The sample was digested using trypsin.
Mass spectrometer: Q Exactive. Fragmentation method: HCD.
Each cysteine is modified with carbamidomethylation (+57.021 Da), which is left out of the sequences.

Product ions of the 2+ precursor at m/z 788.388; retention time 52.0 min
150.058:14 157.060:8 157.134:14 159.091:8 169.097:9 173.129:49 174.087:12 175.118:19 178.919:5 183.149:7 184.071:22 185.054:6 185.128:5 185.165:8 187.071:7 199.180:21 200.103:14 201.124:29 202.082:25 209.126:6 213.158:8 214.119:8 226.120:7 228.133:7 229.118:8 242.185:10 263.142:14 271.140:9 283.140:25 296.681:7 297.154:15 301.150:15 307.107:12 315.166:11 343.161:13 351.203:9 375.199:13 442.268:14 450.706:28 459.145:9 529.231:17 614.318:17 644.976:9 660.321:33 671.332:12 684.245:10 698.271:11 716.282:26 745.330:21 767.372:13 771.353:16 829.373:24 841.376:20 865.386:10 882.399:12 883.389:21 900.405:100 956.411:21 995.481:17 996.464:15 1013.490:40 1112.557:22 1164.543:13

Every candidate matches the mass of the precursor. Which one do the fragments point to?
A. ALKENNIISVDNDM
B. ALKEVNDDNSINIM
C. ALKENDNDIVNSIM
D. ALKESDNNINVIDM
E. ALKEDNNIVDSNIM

Choose C, ALKENDNDIVNSIM.

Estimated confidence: confident, 99%
Interpreted peaks: 150.058 is y1, 263.142 is y2, 185.128 is b2, 442.268 is b4, 671.332 is b6, 900.405 is b8, 450.706 is b8++, 1013.490 is b9, 1112.557 is b10, 767.372 is b7-H2O, 882.399 is b8-H2O, 995.481 is b9-H2O, 996.464 is b9-NH3, 157.134 is a2, 283.140 is int VNS-H2O, 297.154 is int NSI-H2O, 301.150 is int VNS, 315.166 is int NSI, 343.161 is int NDI, 459.145 is int NDND